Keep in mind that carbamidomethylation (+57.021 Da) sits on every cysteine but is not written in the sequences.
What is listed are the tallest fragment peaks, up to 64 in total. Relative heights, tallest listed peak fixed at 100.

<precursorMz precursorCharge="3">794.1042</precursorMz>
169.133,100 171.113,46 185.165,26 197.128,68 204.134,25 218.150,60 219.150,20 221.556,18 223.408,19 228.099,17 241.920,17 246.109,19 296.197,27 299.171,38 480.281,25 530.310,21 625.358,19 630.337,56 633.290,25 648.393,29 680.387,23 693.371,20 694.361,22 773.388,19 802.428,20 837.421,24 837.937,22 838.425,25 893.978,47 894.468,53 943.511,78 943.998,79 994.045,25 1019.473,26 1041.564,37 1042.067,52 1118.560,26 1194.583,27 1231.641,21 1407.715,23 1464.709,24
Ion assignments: 218.150 [y2 +AK], 480.281 [y4 +YV], 893.978 [y18(2+)], 943.511 [y19(2+) +V], 1041.564 [y21(2+) +PV], 171.113 [b2 +IG], 299.171 [b3 +Q], 296.197 [internal PVV], 1042.067 [y21(2+) M+1]
Best match: IGQPVVIENRPGAGGIVGADYVAK - 90%
Mods: none | Monoisotopic mass: 2379.2910 Da | Intensity explained: 30% | Bond coverage: 6 of 23 | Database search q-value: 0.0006 | From protein: Extra-cytoplasmic Solute Receptor (bug, Q1LIS8) | Order not shown by the fragments: I1-G2, P4-V5, I7-D20, Y21-V22, A23-K24

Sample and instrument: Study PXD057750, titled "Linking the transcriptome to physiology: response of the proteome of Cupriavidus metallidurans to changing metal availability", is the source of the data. The sample derives from Cupriavidus metallidurans CH34. Recorded for this sample: medium: Tris-buffered mineral salt medium with sodium gluconate. The peptides result from digestion with trypsin. The instrument in this experiment was Orbitrap Exploris 480; ions were fragmented by HCD.